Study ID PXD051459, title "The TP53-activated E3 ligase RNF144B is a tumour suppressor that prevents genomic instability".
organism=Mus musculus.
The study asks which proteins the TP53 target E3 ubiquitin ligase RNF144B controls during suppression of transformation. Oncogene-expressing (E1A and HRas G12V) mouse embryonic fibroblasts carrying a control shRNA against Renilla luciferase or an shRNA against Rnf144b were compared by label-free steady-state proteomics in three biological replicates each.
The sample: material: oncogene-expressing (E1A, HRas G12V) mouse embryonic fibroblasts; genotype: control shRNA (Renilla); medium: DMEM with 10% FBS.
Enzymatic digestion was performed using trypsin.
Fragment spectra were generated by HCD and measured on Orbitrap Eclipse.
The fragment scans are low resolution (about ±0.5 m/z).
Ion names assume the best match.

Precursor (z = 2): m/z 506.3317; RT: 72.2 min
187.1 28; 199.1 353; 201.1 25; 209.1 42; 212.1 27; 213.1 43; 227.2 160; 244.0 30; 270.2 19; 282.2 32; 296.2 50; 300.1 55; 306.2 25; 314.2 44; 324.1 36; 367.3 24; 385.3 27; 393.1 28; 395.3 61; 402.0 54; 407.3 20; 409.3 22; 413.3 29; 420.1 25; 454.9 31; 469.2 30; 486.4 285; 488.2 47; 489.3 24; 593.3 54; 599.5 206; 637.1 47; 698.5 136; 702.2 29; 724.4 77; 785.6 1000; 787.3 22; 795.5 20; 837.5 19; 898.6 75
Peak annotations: 199.1 a2 | 227.2 b2 | 270.2 y2-H2O | 296.2 b3-H2O | 314.2 b3 | 385.3 a4 | 395.3 b4-H2O | 413.3 b4 | 486.4 y4 | 599.5 y5 | 698.5 y6 | 724.4 b7 | 785.6 y7 | 837.5 b8 | 898.6 y8
Leading candidate: LLSVLPTIR - confident
Monoisotopic mass: 1010.6488 Da
Error: +0.0 ppm
Bond coverage: 7 of 8
Protein match: Ubiquitin carboxyl-terminal hydrolase 5 (Usp5, P56399)
Position in protein: 9-17
Protein's organism: Mus musculus
Precursor neutral mass: 1010.649 Da
Cleavage: one end was not made by the enzyme